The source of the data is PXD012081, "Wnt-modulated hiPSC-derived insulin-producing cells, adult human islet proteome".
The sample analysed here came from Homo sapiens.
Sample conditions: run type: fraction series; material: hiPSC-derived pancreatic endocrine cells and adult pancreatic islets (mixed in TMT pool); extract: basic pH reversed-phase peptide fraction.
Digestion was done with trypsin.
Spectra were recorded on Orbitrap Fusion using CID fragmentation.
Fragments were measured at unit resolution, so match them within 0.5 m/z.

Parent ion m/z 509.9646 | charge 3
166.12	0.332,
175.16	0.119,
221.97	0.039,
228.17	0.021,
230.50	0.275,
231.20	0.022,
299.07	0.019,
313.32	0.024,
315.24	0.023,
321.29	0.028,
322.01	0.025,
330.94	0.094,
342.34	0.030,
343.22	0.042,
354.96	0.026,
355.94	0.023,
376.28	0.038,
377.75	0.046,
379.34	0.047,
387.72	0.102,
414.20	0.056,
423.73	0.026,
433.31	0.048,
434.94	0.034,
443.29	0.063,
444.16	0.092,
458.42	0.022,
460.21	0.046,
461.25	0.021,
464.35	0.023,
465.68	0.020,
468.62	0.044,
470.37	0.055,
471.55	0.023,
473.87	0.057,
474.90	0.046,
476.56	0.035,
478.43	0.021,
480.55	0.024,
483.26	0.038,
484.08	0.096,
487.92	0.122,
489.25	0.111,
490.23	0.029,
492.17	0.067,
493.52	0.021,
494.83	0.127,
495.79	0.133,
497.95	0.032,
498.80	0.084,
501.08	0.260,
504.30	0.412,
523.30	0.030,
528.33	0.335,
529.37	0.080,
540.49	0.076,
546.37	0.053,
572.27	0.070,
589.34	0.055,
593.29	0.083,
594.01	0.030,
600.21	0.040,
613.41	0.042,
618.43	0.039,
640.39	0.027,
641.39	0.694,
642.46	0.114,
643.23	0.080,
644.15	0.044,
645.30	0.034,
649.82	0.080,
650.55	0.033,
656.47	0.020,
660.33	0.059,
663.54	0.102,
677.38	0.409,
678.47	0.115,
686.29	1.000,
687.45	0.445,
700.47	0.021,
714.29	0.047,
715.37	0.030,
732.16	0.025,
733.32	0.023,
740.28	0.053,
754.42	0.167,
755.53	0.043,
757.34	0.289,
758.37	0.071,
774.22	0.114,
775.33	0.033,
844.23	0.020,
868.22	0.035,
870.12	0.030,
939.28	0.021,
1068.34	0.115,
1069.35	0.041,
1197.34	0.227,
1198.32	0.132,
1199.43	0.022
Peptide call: [TMT6plex]-LANLINAEERR
Conf.: 99%
Modifications: a TMT 6/10/11-plex tag on the N-terminus
Bonds covered: 10 of 10
Protein: DNA mismatch repair protein Msh6 (MSH6, P52701)
Residues: 1015-1025
Taxon: Homo sapiens
Measured neutral mass: 1526.872 Da
Annotated peaks: 175.16 = y1+ | 166.12 = y2++ | 460.21 = y3+ | 230.50 = y3++ | 589.34 = y4+ | 660.33 = y5+ | 774.22 = y6+ | 387.72 = y6++ | 444.16 = y7++ | 501.08 = y8++ | 593.29 = y10++ | 343.22 = b1+ | 414.20 = b2+ | 528.33 = b3+ | 641.39 = b4+ | 754.42 = b5+ | 1068.34 = b8+ | 677.38 = b10++ | 757.34 = y6-NH3+ | 315.24 = a1+ | 330.94 = y5++ or y2+ | 504.30 = prec-H2O+++ | 529.37 = b3+ M+1 | 642.46 = b4+ M+1 | 755.53 = b5+ M+1 | 758.37 = y6-NH3+ M+1 | 775.33 = y6+ M+1 | 1069.35 = b8+ M+1